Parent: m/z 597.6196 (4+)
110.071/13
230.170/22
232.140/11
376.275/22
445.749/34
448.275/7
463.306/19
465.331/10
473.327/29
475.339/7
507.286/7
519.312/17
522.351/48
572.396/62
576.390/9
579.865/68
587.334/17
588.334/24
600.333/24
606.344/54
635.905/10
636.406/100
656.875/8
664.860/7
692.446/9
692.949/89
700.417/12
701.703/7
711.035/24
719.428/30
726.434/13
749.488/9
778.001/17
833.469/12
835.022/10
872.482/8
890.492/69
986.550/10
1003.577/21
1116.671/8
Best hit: [+229.1629]-AFASLNGLLIDNK[+229.1629]PVK[+229.1629] (very high)
Mods: a TMT 6/10/11-plex tag on the N-terminus, a TMT 6/10/11-plex tag on K13 and a TMT 6/10/11-plex tag on K16 | Molecular formula: C102[13C]12H190N23[15N]3O28 | Protein's organism: Chaetomium thermophilum | Order not shown by the fragments: A1-F2
Peak annotations: y7^2 = 636.406, y8^2 = 692.949, b7 = 890.492, y6^2 = 579.865, y3 = 572.396, b4 = 606.344, y5^2 = 522.351, b5 = 719.428, b4-H2O = 588.334, y1 = 376.275, cleaved tag = 230.170, b8 = 1003.577, y10^2 = 778.001, b3 = 519.312, DNK[+229.1629] internal = 587.334, b6 = 833.469, IDNK[+229.1629] internal = 700.417, b8-NH3 = 986.550, y4^2 = 465.331, y11^2 = 835.022, y9^2 = 749.488, b7-H2O = 872.482, b2 = 448.275, y2 = 475.339

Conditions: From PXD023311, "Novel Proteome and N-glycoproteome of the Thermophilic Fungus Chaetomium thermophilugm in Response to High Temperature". Biological source: Thermochaetoides thermophila. The sample: strain: CGMCC 3.17990; material: mycelium; medium: CCM medium; time: 3 days growth; temperature: 30, 50 and 55 °C mixed in one TMT set; fraction: 10. The peptides come from proteins digested with trypsin. Precursors were fragmented using HCD; instrument: Q Exactive Plus.